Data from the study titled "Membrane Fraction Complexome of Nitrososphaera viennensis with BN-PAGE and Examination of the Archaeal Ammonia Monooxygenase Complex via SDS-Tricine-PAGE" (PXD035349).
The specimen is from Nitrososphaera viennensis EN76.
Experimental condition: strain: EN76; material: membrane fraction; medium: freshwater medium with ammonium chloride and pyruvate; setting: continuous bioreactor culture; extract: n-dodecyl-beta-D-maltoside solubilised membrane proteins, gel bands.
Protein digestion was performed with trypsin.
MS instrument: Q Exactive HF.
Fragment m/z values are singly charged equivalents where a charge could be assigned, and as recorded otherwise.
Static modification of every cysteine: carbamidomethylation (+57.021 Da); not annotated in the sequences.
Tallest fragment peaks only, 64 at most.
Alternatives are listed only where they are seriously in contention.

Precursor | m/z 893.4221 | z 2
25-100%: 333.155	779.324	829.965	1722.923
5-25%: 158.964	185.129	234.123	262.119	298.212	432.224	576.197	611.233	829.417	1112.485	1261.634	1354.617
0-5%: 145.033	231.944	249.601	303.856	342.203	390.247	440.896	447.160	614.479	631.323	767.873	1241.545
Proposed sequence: NFAVIEGYIPADM(diox)EGK
Conf.: 40%
Lower-ranked matches: other, probability 60%
Peak labels: 611.233 [y(5)+], 779.324 [y(7)+], 1112.485 [y(10)+], 1241.545 [y(11)+], 1354.617 [y(12)+], 262.119 [b(2)+], 333.155 [b(3)+], 432.224 [b(4)+], 234.123 [a(2)+], 342.203 [int VIE], 576.197 [int PADM(diox)E]